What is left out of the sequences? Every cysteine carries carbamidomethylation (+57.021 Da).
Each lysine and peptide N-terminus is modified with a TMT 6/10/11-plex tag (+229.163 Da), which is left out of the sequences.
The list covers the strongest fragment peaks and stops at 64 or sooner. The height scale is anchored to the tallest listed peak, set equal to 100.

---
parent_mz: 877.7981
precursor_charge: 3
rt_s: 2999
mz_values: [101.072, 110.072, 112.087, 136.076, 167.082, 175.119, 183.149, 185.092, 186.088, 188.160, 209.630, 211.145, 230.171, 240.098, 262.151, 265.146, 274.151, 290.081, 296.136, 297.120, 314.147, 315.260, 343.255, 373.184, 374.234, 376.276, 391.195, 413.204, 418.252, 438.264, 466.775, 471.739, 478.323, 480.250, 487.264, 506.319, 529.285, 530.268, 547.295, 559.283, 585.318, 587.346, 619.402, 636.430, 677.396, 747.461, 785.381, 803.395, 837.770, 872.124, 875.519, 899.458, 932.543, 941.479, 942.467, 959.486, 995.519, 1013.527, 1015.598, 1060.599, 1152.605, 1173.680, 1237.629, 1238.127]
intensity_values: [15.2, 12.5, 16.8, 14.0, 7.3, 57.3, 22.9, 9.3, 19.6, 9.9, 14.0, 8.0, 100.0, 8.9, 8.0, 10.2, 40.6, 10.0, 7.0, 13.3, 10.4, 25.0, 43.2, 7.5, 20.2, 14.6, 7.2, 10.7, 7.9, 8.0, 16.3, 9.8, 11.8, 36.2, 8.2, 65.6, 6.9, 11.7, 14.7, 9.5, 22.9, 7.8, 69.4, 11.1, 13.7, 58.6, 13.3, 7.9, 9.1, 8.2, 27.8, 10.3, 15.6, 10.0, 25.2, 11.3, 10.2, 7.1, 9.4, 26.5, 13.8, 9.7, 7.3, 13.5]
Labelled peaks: 175.119 y1 +R, 418.252 y3 +SR, 209.630 y3++, 547.295 y4 +E, 274.151 y4++, 959.486 y8, 480.250 y8++, 585.318 y10++ +PL, 343.255 b1 +L, 506.319 b2 +Y, 619.402 b3 +L, 747.461 b4 +Q, 875.519 b5 +Q, 932.543 b6 +G, 1060.599 b7 +Q, 1173.680 b8 +L, 529.285 y4-H2O, 530.268 y4-NH3, 265.146 y4-H2O++, 941.479 y8-H2O, 942.467 y8-NH3, 471.739 y8-NH3++, 1152.605 y10-NH3, 315.260 a1, 478.323 a2, 872.124 p-NH3+++, 167.082 PS-H2O internal, 183.149 PL-CO internal, 185.092 PS internal, 186.088 QG internal, 211.145 PL internal, 290.081 CE internal, 314.147 QQG internal, 373.184 ESR internal, 413.204 PSLD internal, 101.072 imm Q, 112.087 imm R-NH3, 136.076 imm Y, 230.171 whole tag
Peptide: LYLQQGQLCEPLPSLDESRR
ID confidence: 0.99
Lower-ranked matches: none
Elemental formula: C111[13C]4H188N31[15N]O36S; Monoisotopic mass: 2630.3689 Da; Precursor error: +1.3 ppm; Explained intensity: 77%; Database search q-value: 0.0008; Observed mass: 2630.372 Da

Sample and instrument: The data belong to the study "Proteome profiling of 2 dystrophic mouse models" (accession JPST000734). Material from Mus musculus was analysed. Enzyme used for proteolysis: trypsin. Acquisition details: instrument Q Exactive, fragmentation HCD.